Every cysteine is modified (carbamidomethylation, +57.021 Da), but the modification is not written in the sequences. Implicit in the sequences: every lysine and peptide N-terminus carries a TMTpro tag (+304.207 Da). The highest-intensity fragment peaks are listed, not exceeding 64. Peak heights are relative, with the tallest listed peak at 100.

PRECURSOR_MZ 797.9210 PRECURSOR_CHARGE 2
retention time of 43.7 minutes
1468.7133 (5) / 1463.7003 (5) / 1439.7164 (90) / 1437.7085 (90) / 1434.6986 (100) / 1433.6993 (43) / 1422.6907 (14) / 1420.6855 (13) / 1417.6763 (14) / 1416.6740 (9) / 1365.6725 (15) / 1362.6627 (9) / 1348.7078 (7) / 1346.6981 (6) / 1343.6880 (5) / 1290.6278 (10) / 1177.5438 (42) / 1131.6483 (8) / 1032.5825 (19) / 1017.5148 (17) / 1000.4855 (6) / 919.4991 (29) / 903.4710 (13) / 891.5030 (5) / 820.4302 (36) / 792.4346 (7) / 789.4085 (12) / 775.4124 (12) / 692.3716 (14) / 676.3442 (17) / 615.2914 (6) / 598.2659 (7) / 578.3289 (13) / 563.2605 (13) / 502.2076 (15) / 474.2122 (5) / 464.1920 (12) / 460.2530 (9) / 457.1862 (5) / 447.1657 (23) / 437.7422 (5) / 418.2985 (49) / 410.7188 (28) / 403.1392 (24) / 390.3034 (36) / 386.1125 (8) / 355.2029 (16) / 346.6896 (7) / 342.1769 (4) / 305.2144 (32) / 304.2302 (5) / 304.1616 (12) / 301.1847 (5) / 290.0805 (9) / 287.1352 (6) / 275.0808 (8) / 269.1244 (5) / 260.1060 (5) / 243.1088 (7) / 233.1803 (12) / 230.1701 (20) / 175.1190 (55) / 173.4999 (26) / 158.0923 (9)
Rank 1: ICNQVLVCER
P(correct): 0.99
Precursor mass error: -1.1 ppm; Matched intensity: 46%; Bond coverage: 9 of 9; Precursor neutral mass: 1593.827 Da; Order not shown by the fragments: none
Identified fragments: 158.0923: y1-NH3, 175.1190: y1, 287.1352: y2-NH3, 304.1616: y2, 305.2144: whole tag, 342.1769: int NQV, 390.3034: a1, 403.1392: int CNQ, 418.2985: b1, 447.1657: y3-NH3, 464.1920: y3, 502.2076: int CNQV, 563.2605: y4, 578.3289: b2, 676.3442: y5, 692.3716: b3, 775.4124: y6, 789.4085: prec-NH3++, 792.4346: a4, 820.4302: b4, 891.5030: a5, 903.4710: y7, 919.4991: b5, 1000.4855: y8-NH3, 1017.5148: y8, 1032.5825: b6, 1131.6483: b7, 1177.5438: y9

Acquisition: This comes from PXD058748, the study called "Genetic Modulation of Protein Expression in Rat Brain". The sample under study is from Rattus norvegicus. Experimental condition: material: whole brain. Proteolysis: trypsin. Fragment spectra were generated by HCD and measured on Orbitrap Fusion.